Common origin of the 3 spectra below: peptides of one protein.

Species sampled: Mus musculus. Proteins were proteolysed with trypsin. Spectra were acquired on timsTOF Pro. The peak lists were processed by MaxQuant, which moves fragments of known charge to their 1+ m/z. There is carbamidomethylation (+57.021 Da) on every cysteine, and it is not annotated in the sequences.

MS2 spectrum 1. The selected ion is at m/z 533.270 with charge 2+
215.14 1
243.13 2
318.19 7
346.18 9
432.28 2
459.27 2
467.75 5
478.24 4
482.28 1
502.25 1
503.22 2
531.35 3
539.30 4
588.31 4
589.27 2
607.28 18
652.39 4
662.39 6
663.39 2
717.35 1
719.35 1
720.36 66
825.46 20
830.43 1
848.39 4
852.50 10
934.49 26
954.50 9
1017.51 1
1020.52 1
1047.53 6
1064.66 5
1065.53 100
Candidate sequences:
  MK[hydroxyisobutyryl]LEMEAK	0.90
Marked peaks: {"precursor": 1065.53, "y6": 720.36, "y7": 934.49, "y5": 607.28, "b2": 346.18, "a2": 318.19, "y7 2+": 467.75, "b4": 588.31, "b6": 848.39, "y4": 478.24, "int(LEME)": 503.22, "y5-H2O": 589.27, "b3": 459.27, "int(LE)": 243.13, "b5": 719.35}

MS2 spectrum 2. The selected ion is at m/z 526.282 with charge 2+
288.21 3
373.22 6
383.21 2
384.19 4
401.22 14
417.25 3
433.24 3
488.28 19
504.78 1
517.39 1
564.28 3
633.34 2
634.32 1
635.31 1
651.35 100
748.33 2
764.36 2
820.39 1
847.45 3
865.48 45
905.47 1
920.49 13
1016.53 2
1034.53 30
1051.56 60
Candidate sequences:
  WK[hydroxyisobutyryl]YAELR	0.90
Marked peaks: {"y5": 651.35, "precursor": 1051.56, "y6": 865.48, "y4": 488.28, "b2": 401.22, "a2": 373.22, "b2-NH3": 384.19, "b3": 564.28, "y2": 288.21, "y3": 417.25, "y6 2+": 433.24, "y6-H2O": 847.45, "b2-H2O": 383.21, "y5-H2O": 633.34, "b5": 764.36, "y5-NH3": 634.32, "b4": 635.31}

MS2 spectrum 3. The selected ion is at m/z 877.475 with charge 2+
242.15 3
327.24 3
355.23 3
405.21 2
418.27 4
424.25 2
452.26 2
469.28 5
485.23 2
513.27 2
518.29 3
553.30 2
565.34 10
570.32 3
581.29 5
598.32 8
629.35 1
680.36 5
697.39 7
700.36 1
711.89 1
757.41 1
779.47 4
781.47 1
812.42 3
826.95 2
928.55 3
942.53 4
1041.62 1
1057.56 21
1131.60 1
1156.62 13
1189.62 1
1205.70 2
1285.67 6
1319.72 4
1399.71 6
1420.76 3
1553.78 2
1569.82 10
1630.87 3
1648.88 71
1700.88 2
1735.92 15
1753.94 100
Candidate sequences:
  ALGLNEVDYK[hydroxyisobutyryl]FGLTK	0.90
Marked peaks: {"precursor": 1753.94, "y8": 1057.56, "y9": 1156.62, "y13": 1569.82, "y5": 565.34, "b6": 598.32, "b7": 697.39, "y11": 1399.71, "y10": 1285.67, "b6-NH3": 581.29, "b7-NH3": 680.36, "b5": 469.28, "y4": 418.27, "y7": 942.53, "y6": 779.47, "a4": 327.24, "b8": 812.42, "b3": 242.15, "b4": 355.23, "y11 2+": 700.36, "b10": 1189.62}

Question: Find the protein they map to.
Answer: Unconventional myosin-VI (Myo6, Q64331).

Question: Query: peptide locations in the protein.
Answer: ALGLNEVDYKFGLTK (741-755), MKLEMEAK (956-963), WKYAELR (1057-1063).

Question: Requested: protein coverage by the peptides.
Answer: 30/1262 residues (2%).